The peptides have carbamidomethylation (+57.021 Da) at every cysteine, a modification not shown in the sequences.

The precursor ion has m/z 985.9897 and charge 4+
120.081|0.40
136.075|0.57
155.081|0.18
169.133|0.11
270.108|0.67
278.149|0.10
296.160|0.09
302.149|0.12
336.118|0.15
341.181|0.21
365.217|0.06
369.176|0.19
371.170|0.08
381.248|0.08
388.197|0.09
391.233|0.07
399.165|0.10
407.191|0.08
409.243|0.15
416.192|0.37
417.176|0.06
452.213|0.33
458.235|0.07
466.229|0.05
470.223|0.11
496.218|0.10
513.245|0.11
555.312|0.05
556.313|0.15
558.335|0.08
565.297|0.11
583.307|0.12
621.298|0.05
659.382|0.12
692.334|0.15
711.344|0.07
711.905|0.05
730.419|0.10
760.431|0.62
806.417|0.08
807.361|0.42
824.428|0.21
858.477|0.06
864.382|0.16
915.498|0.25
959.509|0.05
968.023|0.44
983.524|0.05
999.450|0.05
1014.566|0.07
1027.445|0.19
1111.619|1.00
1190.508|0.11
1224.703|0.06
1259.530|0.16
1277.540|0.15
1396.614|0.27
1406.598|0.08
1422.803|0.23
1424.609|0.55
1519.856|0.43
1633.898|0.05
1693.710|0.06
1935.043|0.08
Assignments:
y5+	558.335
y6+ +T	659.382
y7+ +A	730.419
y9+ +GA	858.477
y10+ +G	915.498
y11+ +V	1014.566
y12+ +P	1111.619
y12++	556.313
y13+ +I	1224.703
y15+ +PT	1422.803
y15++	711.905
y16+ +P	1519.856
y16++	760.431
y17+ +N	1633.898
y20+ +PGF	1935.043
y20++	968.023
b4+	458.235
b5+ +Y	621.298
b6+ +A	692.334
b7+ +N(+0.98)	807.361
b8+ +G	864.382
b9+ +Y	1027.445
b10+ +Y	1190.508
b11+ +S	1277.540
b12+ +F	1424.609
b15+ +PGD	1693.710
y20-NH3++	959.509
b5-H2O++	302.149
b11-H2O+	1259.530
b12-H2O+	1406.598
a9+	999.450
a12+	1396.614
internal PG	155.081
internal PGD	270.108
internal PPT-H2O	278.149
internal PPT	296.160
internal N(+0.98)GY	336.118
internal PGDV	369.176
internal PPTI	409.243
internal PGFN	416.192
internal FPGD	417.176
internal PGDVT	470.223
internal PGFNP	513.245
internal PGDVTL	583.307
immonium F	120.081
immonium Y	136.075
Leading candidate: TRAEYAN(+0.98)GYYSFPGDVTLPGFNPPTIPVGGAATGTRPK
Posterior probability: 0.99
PTMs: deamidation on N7
Chemical formula: C179H266N46O55
Mass error: -3.4 ppm
Backbone bonds with an ion: 22 of 37
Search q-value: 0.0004
Measured neutral mass: 3939.930 Da
Order not fixed by the main ion series: T1-E4, P13-D15, V16-L18, P19-F21, P24-T25, G30-A31, G34-K38

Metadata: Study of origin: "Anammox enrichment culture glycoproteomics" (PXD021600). The study covers Candidatus Kuenenia stuttgartensis and Candidatus Brocadia sapporoensis. Conditions of this sample: material: enrichment culture biomass. The peptides result from digestion with trypsin. MS instrument: Q Exactive | fragmentation: HCD.